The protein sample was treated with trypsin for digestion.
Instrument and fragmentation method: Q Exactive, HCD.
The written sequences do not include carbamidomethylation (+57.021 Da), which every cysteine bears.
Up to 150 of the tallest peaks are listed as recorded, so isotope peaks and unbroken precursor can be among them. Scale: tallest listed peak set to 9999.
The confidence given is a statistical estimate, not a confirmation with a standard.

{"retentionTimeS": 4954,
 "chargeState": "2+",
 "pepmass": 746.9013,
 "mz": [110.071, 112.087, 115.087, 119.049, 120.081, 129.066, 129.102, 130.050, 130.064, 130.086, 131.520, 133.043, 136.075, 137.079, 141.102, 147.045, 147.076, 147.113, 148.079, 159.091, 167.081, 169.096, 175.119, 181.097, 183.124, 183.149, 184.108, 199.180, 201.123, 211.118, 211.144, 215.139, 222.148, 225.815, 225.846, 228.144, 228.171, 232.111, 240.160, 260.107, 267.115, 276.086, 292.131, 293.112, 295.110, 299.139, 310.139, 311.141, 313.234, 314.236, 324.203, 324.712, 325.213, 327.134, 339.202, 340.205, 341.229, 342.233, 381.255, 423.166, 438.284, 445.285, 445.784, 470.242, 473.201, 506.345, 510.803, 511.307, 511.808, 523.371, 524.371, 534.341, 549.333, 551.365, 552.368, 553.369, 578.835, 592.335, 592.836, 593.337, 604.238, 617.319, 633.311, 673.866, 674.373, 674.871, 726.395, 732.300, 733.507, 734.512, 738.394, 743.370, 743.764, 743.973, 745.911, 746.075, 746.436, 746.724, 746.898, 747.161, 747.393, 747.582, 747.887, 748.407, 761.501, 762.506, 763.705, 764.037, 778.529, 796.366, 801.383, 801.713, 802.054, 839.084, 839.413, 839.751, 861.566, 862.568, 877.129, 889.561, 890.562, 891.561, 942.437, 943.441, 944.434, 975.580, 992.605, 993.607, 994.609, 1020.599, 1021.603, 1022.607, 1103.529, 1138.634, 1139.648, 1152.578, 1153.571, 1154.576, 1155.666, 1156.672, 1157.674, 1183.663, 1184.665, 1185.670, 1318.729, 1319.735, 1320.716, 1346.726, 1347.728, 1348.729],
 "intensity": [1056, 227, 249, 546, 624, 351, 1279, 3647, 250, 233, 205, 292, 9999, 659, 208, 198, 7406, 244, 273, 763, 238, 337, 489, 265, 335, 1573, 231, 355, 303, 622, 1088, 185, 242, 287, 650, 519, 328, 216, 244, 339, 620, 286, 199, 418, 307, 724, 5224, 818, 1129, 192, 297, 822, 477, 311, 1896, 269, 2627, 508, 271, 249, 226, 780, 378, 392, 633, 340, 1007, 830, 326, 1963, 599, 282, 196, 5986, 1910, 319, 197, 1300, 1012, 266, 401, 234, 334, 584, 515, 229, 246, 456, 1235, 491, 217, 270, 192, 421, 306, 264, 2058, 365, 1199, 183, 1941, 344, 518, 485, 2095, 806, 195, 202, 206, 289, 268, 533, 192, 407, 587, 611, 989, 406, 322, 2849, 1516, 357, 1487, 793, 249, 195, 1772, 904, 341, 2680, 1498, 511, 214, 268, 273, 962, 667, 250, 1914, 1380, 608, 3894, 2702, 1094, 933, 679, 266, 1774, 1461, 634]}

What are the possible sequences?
{"RAIPLPIQMYYQ": "near certain"}

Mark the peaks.
147.076 is y1, 310.139 is y2, 473.201 is y3, 604.238 is y4, 732.300 is y5, 942.437 is y7, 1152.578 is y9, 228.144 is b2, 341.229 is b3, 438.284 is b4, 551.365 is b5, 324.712 is b6²⁺, 761.501 is b7, 381.255 is b7²⁺, 889.561 is b8, 445.285 is b8²⁺, 1020.599 is b9, 510.803 is b9²⁺, 1183.663 is b10, 592.335 is b10²⁺, 1346.726 is b11, 673.866 is b11²⁺, 129.066 is y1-H2O, 130.050 is y1-NH3, 292.131 is y2-H2O, 293.112 is y2-NH3, 211.118 is b2-NH3, 324.203 is b3-NH3, 534.341 is b5-NH3, 313.234 is a3, 523.371 is a5, 733.507 is a7, 861.566 is a8, 992.605 is a9, 1155.666 is a10, 1318.729 is a11, 738.394 is prec-NH3²⁺, 746.898 is prec²⁺, 183.149 is internal IP-CO, 211.144 is internal IP, 232.111 is internal QM-CO, 260.107 is internal QM, 267.115 is internal MY-CO, 295.110 is internal MY, 299.139 is internal YY-CO, 327.134 is internal YY, 339.202 is internal PIQ, 423.166 is internal QMY, 470.242 is internal PIQM, 796.366 is internal PIQMYY, 112.087 is R-NH3 immonium, 136.075 is Y immonium, 137.079 is Y immonium iso1, 148.079 is y1 iso1, 311.141 is y2 iso1, 314.236 is a3 iso1, 325.213 is b6²⁺ iso1, 340.205 is internal PIQ iso1, 342.233 is b3 iso1, 445.784 is b8²⁺ iso1, 511.307 is b9²⁺ iso1, 511.808 is b9²⁺ iso2, 524.371 is a5 iso1, 552.368 is b5 iso1, 553.369 is b5 iso2, 592.836 is b10²⁺ iso1, 593.337 is b10²⁺ iso2, 674.373 is b11²⁺ iso1, 674.871 is b11²⁺ iso2, 734.512 is a7 iso1, 762.506 is b7 iso1, 862.568 is a8 iso1, 890.562 is b8 iso1, 891.561 is b8 iso2, 943.441 is y7 iso1, 993.607 is a9 iso1, 994.609 is a9 iso2, 1021.603 is b9 iso1, 1022.607 is b9 iso2, 1153.571 is y9 iso1, 1154.576 is y9 iso2, 1156.672 is a10 iso1, 1157.674 is a10 iso2, 1184.665 is b10 iso1, 1185.670 is b10 iso2, 1319.735 is a11 iso1, 1347.728 is b11 iso1, 1348.729 is b11 iso2